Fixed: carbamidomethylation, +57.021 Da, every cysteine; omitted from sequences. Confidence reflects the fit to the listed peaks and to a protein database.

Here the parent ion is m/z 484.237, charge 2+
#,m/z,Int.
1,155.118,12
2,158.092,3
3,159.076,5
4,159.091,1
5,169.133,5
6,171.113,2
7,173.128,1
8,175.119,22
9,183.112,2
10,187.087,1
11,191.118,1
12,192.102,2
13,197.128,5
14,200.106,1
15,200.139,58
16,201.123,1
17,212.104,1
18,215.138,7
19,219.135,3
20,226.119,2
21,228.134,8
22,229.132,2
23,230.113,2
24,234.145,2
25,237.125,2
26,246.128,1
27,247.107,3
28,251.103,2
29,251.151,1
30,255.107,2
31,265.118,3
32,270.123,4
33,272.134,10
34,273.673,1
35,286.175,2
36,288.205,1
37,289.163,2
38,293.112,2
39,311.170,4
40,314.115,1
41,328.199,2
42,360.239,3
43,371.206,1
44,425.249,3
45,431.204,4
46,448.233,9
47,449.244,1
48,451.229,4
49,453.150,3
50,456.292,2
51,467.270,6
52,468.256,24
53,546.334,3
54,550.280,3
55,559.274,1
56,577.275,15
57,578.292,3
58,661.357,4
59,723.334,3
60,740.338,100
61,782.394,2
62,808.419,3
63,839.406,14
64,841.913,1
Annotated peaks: y1 +R = 175.119, y3 +IC = 448.233, y4 +E = 577.275, y5 +Y = 740.338, b2 +GI = 171.113, b3 +G = 228.134, y1-NH3 = 158.092, y3-NH3 = 431.204, a3 = 200.139, internal YE-CO = 265.118, internal YE = 293.112
ID: GIGYEICR
Posterior probability: 0.90
Other possibilities: none
Modified residues: only the fixed ones
Chemical formula: C41H66N12O13S
Theoretical neutral mass: 966.4593 Da
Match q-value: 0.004
Neutral mass: 966.459 Da
Residues the ladder does not order: G1-I2, I6-C7

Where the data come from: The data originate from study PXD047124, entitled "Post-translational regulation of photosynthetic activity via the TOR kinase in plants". Sample from Nicotiana benthamiana. Recorded for this sample: material: leaf; treatment: AZD-8055 (TOR inhibitor); dose: 10 µM. Proteins were subjected to digestion with trypsin. Spectra were acquired by HCD fragmentation; the instrument was Q Exactive.